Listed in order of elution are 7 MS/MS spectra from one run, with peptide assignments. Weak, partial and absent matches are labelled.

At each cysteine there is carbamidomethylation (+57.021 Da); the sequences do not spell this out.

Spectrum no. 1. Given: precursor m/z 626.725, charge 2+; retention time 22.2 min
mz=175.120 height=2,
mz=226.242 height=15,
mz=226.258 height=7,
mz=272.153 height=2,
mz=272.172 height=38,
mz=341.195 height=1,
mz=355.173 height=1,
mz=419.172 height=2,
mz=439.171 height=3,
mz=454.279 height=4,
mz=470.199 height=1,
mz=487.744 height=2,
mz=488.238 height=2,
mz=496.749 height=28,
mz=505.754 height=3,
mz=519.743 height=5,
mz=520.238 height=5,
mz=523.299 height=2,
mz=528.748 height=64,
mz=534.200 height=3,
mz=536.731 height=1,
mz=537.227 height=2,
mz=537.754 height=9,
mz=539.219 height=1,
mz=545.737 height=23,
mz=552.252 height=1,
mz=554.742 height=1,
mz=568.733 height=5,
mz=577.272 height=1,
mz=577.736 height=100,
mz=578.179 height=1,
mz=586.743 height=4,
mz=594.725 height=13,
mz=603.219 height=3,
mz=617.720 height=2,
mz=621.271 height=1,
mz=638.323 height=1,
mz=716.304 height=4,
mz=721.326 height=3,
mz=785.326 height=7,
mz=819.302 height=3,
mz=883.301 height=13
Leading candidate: RM(ox)DDS(ph)LS(ph)PR, confident, 99%
Calculated mass: 1251.4356 Da; Precursor neutral mass: 1251.435 Da
Fragment assignments: 175.120 y1; 272.172 y2; 341.195 y3-H3PO4; 355.173 b3-CH4SO; 419.172 b3; 439.171 y3; 454.279 y4-H3PO4; 470.199 b4-CH4SO; 534.200 b4; 552.252 y4; 577.736 parent-H3PO4++; 594.725 parent-CH4SO++; 603.219 b5-H3PO4; 617.720 parent-H2O++; 621.271 y5-H3PO4; 716.304 b6-H3PO4; 883.301 b7-H3PO4

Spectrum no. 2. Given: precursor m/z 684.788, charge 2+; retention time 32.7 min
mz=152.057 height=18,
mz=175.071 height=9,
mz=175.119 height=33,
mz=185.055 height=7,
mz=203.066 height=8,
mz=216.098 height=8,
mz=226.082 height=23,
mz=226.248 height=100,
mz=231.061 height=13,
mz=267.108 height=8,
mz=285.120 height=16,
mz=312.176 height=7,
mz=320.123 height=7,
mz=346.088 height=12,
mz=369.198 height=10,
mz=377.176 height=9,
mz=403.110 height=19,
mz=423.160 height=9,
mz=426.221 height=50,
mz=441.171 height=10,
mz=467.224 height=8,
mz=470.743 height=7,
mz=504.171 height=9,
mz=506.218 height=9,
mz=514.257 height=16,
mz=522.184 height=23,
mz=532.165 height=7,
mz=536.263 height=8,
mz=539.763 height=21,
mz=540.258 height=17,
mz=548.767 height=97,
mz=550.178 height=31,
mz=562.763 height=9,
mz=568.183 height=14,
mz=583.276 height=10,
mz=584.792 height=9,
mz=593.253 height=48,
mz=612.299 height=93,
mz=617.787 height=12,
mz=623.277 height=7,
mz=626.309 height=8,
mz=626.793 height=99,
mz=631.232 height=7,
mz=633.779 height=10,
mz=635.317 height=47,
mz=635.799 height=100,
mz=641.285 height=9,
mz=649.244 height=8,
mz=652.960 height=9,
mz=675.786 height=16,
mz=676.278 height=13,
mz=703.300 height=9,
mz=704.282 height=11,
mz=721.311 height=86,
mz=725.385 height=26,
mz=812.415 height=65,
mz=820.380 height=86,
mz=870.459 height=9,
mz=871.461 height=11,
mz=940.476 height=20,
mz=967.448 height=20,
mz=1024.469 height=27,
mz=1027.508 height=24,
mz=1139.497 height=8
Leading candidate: SSS(ph)SQSIWGGHR, confident, 98%
Calculated mass: 1367.5619 Da; Precursor neutral mass: 1367.561 Da
Fragment assignments: 175.071 b2; 175.119 y1; 312.176 y2; 369.198 y3; 426.221 y4; 470.743 y8++; 514.257 y9++; 548.767 y10-H3PO4++; 612.299 y5; 635.799 parent-H3PO4++; 675.786 parent-H2O++; 676.278 parent-NH3++; 725.385 y6; 812.415 y7; 940.476 y8; 1027.508 y9

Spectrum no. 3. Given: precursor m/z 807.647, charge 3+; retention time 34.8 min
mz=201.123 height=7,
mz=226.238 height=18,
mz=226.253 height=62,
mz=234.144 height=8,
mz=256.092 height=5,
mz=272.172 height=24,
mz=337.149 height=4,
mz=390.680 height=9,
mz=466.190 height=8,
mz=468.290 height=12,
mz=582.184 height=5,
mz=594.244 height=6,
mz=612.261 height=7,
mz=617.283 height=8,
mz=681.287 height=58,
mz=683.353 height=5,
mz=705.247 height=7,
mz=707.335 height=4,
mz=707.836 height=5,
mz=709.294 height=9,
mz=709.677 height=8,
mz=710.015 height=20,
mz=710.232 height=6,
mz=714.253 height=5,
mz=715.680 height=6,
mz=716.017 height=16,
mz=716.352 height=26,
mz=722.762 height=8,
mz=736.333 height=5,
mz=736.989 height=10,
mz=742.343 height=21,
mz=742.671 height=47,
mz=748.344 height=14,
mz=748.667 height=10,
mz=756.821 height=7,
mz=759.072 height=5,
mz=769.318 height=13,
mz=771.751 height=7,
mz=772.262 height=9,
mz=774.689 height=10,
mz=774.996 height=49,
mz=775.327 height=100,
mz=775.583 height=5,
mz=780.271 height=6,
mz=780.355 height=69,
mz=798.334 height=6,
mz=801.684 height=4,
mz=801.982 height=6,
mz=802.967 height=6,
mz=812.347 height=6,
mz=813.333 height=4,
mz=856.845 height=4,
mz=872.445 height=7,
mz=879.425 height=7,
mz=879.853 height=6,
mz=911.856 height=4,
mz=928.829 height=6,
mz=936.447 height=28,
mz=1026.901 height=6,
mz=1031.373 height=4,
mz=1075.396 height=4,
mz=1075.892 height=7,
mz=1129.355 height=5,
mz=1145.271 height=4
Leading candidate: EVS(ph)GEQCEEDNQGVVGM(ox)DQSK, probable, 90%
Calculated mass: 2419.9145 Da; Precursor neutral mass: 2419.919 Da
Fragment assignments: 201.123 a2; 234.144 y2; 390.680 y7++; 582.184 b5; 612.261 b6-H3PO4; 681.287 y6; 710.232 b6; 716.352 y7-CH4SO; 774.996 parent-H3PO4+++; 775.327 parent-H3PO4+++ 13C; 780.355 y7; 801.982 parent-NH3+++; 872.445 y9-CH4SO; 879.425 y8; 911.856 y16-NH3++; 936.447 y9

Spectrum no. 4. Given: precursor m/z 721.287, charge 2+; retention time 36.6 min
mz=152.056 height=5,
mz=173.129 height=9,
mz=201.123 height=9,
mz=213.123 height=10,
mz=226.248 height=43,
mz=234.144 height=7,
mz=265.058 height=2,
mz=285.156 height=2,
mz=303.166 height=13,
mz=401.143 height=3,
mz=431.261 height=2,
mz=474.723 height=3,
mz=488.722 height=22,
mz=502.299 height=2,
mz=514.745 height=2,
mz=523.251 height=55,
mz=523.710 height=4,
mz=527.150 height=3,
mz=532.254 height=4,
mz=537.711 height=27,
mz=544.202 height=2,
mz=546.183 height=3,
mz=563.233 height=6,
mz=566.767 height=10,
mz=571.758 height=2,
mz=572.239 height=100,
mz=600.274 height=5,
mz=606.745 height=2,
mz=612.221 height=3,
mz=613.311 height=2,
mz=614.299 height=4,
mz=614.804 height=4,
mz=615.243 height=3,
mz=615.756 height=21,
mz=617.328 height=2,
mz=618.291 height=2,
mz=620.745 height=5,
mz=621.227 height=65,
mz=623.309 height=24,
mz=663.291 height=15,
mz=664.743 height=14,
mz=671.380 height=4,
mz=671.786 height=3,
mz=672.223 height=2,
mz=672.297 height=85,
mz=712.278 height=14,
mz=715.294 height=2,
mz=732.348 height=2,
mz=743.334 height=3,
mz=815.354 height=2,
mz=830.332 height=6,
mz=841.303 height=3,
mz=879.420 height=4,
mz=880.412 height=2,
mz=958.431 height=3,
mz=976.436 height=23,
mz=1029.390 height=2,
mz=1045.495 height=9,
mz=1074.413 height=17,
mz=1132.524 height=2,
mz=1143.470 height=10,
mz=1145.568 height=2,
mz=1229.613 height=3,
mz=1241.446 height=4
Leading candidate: ISPS(ph)FDDAKS(ph)SK, probable, 90% / ISPS(ph)FDDAKSS(ph)K, unlikely, 10%
Calculated mass: 1440.5575 Da; Precursor neutral mass: 1440.559 Da
Fragment assignments for the first candidate: 173.129 a2; 201.123 b2; 234.144 y2; 265.058 internal-PS(ph); 303.166 y3-H3PO4; 401.143 y3; 431.261 y4-H3PO4; 502.299 y5-H3PO4; 523.710 y9-H3PO4++; 527.150 internal-PS(ph)FD; 572.239 y10-H3PO4++; 600.274 y5; 612.221 y10-H2O++; 615.756 y11-H3PO4++; 617.328 y6-H3PO4; 621.227 y10++; 664.743 y11++; 672.297 parent-H3PO4++; 712.278 parent-H2O++; 732.348 y7-H3PO4; 815.354 b8-H3PO4; 830.332 y7; 879.420 y8-H3PO4; 1143.470 y10-H3PO4; 1241.446 y10

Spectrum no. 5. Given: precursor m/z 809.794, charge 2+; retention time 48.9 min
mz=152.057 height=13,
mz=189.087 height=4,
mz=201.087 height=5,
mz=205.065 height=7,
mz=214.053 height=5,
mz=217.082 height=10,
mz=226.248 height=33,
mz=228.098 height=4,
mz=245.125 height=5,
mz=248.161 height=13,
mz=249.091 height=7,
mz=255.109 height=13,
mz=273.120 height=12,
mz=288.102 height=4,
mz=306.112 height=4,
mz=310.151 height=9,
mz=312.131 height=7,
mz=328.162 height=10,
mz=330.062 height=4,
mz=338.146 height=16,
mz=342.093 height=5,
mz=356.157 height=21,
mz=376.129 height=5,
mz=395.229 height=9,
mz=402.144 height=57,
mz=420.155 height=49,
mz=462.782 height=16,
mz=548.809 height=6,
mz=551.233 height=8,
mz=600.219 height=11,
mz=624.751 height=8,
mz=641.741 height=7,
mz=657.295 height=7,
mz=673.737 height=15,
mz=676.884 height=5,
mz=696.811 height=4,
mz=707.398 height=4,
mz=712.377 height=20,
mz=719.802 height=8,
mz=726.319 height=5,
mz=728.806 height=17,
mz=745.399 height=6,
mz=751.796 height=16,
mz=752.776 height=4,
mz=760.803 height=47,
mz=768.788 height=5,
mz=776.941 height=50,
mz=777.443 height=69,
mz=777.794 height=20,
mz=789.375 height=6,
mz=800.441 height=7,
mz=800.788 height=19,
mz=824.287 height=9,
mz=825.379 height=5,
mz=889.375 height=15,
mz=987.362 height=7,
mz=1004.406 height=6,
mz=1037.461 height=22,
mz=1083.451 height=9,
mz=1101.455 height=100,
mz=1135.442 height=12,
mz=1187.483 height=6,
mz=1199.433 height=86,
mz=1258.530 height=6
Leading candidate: GGGTM(ox)PDYS(ph)M(ox)DFTK, confident, 99%
Calculated mass: 1617.5728 Da; Precursor neutral mass: 1617.573 Da
Fragment assignments: 245.125 a4; 248.161 y2; 249.091 internal-TM(ox); 255.109 b4-H2O; 273.120 b4; 288.102 internal-GTM(ox)-H2O; 306.112 internal-GTM(ox); 356.157 b5-CH4SO; 395.229 y3; 402.144 b5-H2O; 420.155 b5; 551.233 y9-H3PO4++; 600.219 y9++; 624.751 y10-H3PO4++; 641.741 y10-CH4SO++; 657.295 y5; 673.737 y10++; 726.319 y6-H3PO4; 752.776 y12++; 760.803 parent-H3PO4++; 777.794 parent-CH4SO++; 800.788 parent-H2O++; 824.287 y6; 889.375 y7-H3PO4; 987.362 y7; 1004.406 y8-H3PO4; 1101.455 y9-H3PO4; 1135.442 y9-CH4SO; 1199.433 y9

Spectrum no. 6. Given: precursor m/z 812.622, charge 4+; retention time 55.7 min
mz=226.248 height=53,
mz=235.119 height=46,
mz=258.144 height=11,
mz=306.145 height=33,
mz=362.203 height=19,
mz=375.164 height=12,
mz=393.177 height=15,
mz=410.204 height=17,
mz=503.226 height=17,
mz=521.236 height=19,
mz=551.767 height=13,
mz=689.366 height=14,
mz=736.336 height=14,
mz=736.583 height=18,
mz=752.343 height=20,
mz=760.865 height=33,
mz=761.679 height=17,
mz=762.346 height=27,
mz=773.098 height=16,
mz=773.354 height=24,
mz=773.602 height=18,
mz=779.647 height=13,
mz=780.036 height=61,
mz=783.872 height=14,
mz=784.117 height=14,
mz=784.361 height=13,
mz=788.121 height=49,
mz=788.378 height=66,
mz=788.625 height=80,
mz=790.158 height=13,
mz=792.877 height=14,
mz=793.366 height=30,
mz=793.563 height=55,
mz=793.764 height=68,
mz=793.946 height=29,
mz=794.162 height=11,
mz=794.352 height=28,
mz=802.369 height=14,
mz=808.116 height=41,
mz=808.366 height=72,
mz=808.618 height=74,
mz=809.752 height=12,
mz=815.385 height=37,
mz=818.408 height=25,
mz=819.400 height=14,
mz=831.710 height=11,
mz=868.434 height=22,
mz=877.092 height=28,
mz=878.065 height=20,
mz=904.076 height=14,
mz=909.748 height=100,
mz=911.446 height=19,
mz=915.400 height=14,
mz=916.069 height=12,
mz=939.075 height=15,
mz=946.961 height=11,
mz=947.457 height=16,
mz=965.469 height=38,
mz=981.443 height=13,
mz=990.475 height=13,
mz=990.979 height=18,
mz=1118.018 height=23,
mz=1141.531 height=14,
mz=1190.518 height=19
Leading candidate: TGFSQPHLPNSERS(ph)PSQNTHFEANAASQK, likely, 80% / TGFSQPHLPNS(ph)ERSPSQNTHFEANAASQK, unlikely, 20%
Precursor neutral mass: 3246.459 Da
Fragment assignments for the first candidate: 258.144 y2-NH3; 306.145 b3; 362.203 y3; 375.164 b4-H2O; 393.177 b4; 503.226 b5-H2O; 521.236 b5; 551.767 y10++; 736.336 y26++++; 736.583 y26++++ 13C; 760.865 b14-H3PO4++; 773.098 y27++++; 773.354 y27++++ 13C; 773.602 y27++++ 13C2; 788.121 parent-H3PO4++++; 788.378 parent-H3PO4++++ 13C; 788.625 parent-H3PO4++++ 13C2; 808.116 parent-H2O++++; 808.366 parent-NH3++++; 808.618 parent-NH3++++ 13C; 815.385 y15++; 818.408 y8; 831.710 y22+++; 868.434 b8; 909.748 y24+++; 915.400 b24+++; 939.075 b25+++; 981.443 y26+++; 1141.531 y21-H3PO4++; 1190.518 y21++

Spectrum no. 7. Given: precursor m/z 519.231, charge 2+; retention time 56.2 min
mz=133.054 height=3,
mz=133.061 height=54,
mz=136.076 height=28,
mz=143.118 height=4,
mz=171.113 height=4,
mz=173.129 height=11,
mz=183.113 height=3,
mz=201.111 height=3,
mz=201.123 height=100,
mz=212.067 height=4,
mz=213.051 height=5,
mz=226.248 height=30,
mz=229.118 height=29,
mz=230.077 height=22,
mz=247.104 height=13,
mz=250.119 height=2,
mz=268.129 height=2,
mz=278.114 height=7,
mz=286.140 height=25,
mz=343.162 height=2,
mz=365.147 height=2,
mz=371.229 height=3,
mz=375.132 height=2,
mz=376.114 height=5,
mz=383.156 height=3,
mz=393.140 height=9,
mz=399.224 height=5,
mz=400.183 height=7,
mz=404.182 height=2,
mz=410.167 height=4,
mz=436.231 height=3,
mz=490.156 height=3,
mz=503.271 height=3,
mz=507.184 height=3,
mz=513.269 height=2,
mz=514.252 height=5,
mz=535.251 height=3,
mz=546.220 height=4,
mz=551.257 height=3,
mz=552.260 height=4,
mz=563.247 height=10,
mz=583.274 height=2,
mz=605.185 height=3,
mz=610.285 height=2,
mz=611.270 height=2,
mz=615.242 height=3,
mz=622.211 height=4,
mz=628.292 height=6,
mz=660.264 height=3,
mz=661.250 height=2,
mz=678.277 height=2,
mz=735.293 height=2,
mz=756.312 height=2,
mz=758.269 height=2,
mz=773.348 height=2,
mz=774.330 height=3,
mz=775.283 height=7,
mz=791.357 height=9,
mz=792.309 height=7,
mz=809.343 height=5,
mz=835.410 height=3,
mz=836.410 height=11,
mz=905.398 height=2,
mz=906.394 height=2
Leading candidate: DLGLDNYNN, confident, 99%
Calculated mass: 1036.4462 Da; Precursor neutral mass: 1036.447 Da
Fragment assignments: 133.061 y1; 136.076 immonium Y; 143.118 internal-LG-CO; 171.113 internal-LG; 201.123 a2; 229.118 b2; 230.077 y2-NH3; 247.104 y2; 250.119 internal-NY-CO; 268.129 b3-H2O; 278.114 internal-NY; 286.140 b3; 343.162 internal-LDN; 371.229 a4; 393.140 y3-NH3; 399.224 b4; 400.183 internal-GLDN; 410.167 y3; 507.184 y4-NH3; 514.252 b5; 610.285 b6-H2O; 611.270 b6-NH3; 622.211 y5-NH3; 628.292 b6; 735.293 y6-NH3; 773.348 b7-H2O; 774.330 b7-NH3; 791.357 b7; 792.309 y7-NH3; 809.343 y7; 905.398 b8

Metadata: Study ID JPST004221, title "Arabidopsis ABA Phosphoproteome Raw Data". Taxonomy: Arabidopsis thaliana. The sample: strain: Col-0; genotype: wild type; material: root; treatment: abscisic acid (ABA); dose: 50 µM; time: 0 min; extract: phosphopeptide enrichment (HAMMOC). The peptides result from digestion with trypsin. Instrument: Q Exactive; fragmentation: HCD.